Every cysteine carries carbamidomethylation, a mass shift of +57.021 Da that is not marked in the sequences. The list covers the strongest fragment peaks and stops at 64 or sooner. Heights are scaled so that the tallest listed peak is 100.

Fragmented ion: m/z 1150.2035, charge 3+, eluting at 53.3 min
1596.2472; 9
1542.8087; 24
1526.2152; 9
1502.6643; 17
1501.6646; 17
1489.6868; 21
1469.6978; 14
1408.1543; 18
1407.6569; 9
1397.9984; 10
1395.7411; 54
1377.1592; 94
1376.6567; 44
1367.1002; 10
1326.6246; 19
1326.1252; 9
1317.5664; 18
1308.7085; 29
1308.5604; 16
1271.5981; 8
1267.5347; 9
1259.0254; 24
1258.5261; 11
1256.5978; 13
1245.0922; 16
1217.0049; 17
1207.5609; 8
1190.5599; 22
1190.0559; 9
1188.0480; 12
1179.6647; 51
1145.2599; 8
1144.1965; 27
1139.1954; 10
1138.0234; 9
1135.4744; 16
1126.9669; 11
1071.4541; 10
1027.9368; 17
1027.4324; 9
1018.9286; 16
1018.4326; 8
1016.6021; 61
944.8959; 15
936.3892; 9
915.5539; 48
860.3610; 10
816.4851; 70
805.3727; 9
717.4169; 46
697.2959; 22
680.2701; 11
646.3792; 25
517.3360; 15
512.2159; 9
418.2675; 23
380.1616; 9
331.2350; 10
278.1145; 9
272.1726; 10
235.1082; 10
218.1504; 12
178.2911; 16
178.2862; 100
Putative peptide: FSYNGQPLYHYMGCSTFSEYTVVAEVSLAK
Match probability: 0.99
Modifications: only the fixed ones; Elemental formula: C157H226N36O48S2; Error: +2.8 ppm; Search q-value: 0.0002; Protein: S-(hydroxymethyl)glutathione dehydrogenase (frmA, Q8X5J4); Taxon: Escherichia coli
Peak assignments: 218.1504 = y2 | 331.2350 = y3 | 418.2675 = y4 | 517.3360 = y5 | 646.3792 = y6 | 717.4169 = y7 | 816.4851 = y8 | 915.5539 = y9 | 1016.6021 = y10 | 1179.6647 = y11 | 1308.7085 = y12 | 1395.7411 = y13 | 1542.8087 = y14 | 1190.0559 = y21^2 | 1271.5981 = y22^2 | 1376.6567 = y24^2 | 1526.2152 = y27^2 | 235.1082 = b2 | 512.2159 = b4 | 697.2959 = b6 | 1207.5609 = b10 | 1501.6646 = b12 | 1027.4324 = b17^2 | 1135.4744 = b19^2 | 1217.0049 = b20^2 | 1267.5347 = b21^2 | 380.1616 = b3-18 | 680.2701 = b6-17 | 944.8959 = b16-18^2 | 1018.4326 = b17-18^2 | 1018.9286 = b17-17^2 | 1126.9669 = b19-17^2 | 1258.5261 = b21-18^2 | 1259.0254 = b21-17^2 | 1308.5604 = b22-17^2 | 1144.1965 = precursor-18^3 | 278.1145 = int(YN) | 805.3727 = int(PLYHYM) | 1027.9368 = b17^2 iso1 | 1190.5599 = y21^2 iso1 | 1377.1592 = y24^2 iso1 | 1502.6643 = b12 iso1

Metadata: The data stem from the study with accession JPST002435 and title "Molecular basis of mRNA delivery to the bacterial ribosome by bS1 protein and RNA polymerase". The specimen is from Escherichia coli. Conditions of this sample: fraction: peptide SEC fraction 6. Peptides were generated by digestion with trypsin. Spectra were recorded on Orbitrap Fusion Lumos using HCD fragmentation.